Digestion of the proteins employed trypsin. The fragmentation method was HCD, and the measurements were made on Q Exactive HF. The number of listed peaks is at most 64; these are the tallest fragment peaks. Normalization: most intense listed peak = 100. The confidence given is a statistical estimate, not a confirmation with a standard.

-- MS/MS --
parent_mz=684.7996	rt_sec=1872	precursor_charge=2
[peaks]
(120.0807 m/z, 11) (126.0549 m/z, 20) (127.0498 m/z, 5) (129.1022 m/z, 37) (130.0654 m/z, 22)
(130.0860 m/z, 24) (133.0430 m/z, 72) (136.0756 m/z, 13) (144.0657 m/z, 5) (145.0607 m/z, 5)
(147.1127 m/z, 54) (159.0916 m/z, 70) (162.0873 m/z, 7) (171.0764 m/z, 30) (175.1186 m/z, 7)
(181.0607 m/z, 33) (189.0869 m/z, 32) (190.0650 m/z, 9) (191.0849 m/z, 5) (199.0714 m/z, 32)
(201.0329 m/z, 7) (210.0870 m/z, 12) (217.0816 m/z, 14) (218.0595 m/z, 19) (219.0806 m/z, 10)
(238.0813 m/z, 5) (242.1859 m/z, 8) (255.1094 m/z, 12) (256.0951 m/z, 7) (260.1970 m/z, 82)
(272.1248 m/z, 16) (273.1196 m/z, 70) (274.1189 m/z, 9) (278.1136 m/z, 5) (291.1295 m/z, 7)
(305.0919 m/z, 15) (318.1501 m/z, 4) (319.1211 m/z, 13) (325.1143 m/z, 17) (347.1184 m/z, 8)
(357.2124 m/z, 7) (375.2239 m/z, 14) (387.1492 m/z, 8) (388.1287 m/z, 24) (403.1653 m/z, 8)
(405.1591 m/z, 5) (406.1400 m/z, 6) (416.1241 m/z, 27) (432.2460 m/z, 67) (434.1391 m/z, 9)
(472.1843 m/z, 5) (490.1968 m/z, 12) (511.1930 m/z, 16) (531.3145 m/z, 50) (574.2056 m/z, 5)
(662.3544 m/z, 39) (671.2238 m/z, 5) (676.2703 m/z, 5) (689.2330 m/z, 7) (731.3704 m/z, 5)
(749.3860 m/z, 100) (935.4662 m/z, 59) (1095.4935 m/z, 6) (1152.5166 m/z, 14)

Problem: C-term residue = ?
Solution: K, that is, lysine.

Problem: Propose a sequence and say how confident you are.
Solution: {"ESGC[+57.0215]WSMVGDLK": "99%"}

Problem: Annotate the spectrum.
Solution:
mz,ion
127.05,internal SG-18
129.10,y(1)-18
130.09,y(1)-17
133.04,imm(C(cam))
145.06,internal SG
147.11,y(1)
159.09,imm(W)
189.09,a(2)
190.07,internal GC[+57.0215]-28
191.08,internal SM-28
199.07,b(2)-18
217.08,b(2)
218.06,internal GC[+57.0215]
219.08,internal SM
242.19,y(2)-18
256.10,b(3)-18
260.20,y(2)
272.12,internal VGD
274.12,internal WS
305.09,internal SGC[+57.0215]
318.15,internal SMV
319.12,internal C[+57.0215]W-28
347.12,internal C[+57.0215]W
357.21,y(3)-18
375.22,y(3)
387.15,internal WSM-18
403.17,internal MVGD
405.16,internal WSM
406.14,a(4)
416.12,b(4)-18
432.25,y(4)
434.14,b(4)
531.31,y(5)
662.35,y(6)
689.23,b(6)-18
731.37,y(7)-18
749.39,y(7)
935.47,y(8)
1095.49,y(9)
1152.52,y(10)

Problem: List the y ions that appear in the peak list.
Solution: y1, y2, y3, y4, y5, y6, y7, y8, y9 and y10.